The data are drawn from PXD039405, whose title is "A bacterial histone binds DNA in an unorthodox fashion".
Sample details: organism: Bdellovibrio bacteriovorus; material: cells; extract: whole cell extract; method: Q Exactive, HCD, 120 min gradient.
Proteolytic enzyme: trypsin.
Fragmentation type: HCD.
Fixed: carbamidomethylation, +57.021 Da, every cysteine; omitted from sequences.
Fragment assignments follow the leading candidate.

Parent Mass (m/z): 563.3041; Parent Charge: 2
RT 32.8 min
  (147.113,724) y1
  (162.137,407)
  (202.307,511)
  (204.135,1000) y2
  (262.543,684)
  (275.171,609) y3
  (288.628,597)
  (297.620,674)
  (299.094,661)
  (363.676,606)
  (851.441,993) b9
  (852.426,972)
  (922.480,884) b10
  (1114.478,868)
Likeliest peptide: GVRPGSPAEAGK [fairly high, 90%]
Formula: C47H80N16O16
Calculated mass: 1124.5938 Da
Mass error: -0.2 ppm
Intensity explained: 41%
Bonds covered: 3 of 11
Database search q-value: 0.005
Protein: Dienelactone hydrolase (B9G79_13690, A0A1Z3NAP0)
Location: 89-100
Measured neutral mass: 1124.594 Da
Residues the ladder does not order: G1-E9